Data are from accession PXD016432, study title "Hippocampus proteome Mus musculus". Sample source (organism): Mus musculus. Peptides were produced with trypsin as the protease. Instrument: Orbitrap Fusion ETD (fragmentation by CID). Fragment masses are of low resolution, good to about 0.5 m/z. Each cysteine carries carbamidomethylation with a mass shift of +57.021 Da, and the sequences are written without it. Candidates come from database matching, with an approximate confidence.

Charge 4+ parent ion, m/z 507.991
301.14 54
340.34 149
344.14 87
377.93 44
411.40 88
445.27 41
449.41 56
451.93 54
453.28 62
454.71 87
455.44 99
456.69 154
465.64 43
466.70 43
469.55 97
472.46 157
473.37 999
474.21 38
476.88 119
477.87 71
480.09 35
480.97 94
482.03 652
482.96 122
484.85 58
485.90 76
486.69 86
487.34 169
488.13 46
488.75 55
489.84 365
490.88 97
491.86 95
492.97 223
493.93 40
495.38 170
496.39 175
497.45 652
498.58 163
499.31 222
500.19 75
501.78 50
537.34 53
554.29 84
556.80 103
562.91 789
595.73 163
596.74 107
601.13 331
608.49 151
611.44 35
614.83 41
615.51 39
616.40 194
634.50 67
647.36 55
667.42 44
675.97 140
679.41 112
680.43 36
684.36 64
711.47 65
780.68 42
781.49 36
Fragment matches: 344.14 (b2), 411.40 (y11+++), 453.28 (y8++), 537.34 (y4), 562.91 (b9++ or y15+++), 608.49 (y5 or y16+++), 611.44 (b10++), 616.40 (y11++), 675.97 (b11++), 679.41 (y6), 680.43 (y6 iso1), 684.36 (b5), 711.47 (b12++)
Suggested sequence: (carb)-YHPDKNPDNPEAADKFK, 0.90
Modified residues: carbamylation on the N-terminus | Monoisotopic mass: 2027.9337 Da | Explained intensity: 21% | Backbone bonds with an ion: 8 of 16 | Source protein: DnaJ homolog subfamily C member 5 (Dnajc5, P60904) | Protein positions: 42-58 | Neutral mass: 2027.935 Da | Residues the ladder does not order: Y1-H2, P3-K5, P7-N9, D14-K17